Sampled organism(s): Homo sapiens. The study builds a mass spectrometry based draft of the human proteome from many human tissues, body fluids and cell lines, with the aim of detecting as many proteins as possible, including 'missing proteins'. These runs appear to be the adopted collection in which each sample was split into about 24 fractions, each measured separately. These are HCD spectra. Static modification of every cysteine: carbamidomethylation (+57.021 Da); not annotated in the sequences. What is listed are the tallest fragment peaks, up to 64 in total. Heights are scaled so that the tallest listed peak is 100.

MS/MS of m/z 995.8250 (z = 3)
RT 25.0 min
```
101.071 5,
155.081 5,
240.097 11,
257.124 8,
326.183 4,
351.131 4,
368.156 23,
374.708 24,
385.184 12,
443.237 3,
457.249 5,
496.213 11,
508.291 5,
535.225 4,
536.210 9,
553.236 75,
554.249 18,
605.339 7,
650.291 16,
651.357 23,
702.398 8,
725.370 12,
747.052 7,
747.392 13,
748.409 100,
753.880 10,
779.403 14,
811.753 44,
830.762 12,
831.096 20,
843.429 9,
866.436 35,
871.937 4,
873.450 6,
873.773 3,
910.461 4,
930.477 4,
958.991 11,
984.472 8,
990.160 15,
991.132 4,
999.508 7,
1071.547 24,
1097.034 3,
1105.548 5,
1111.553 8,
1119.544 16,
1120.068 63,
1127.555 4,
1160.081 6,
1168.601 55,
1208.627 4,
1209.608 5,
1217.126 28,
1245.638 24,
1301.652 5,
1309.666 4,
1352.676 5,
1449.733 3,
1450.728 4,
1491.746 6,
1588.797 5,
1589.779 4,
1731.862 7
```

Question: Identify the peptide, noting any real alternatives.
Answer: {"(pyro)-QQQQGPPPPQGKPQGPPQQGGHPPPPQGR": "fairly confident"}

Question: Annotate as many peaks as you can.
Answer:
y4	457.249
y6	651.357
y6^2	326.183
y7	748.409
y7^2	374.708
y8^2	443.237
y10	999.508
y13	1352.676
y14	1449.733
y14^2	725.370
y15^2	753.880
y17	1731.862
y17^2	866.436
y18^2	930.477
y19^2	958.991
y21^2	1071.547
y22^2	1120.068
y23^2	1168.601
y24^2	1217.126
y25^2	1245.638
y26^2	1309.666
y26^3	873.450
b2	240.097
b3	368.156
b4	496.213
b5	553.236
b6	650.291
b22^2	1119.544
y22-17^2	1111.553
y23-17^2	1160.081
b3-17	351.131
b5-18	535.225
b5-17	536.210
p-17^3	990.160
int. GP	155.081
int. QQ	257.124
int. QQQ	385.184
int. PPPQGK	605.339
immonium Q	101.071
y14 M+1	1450.728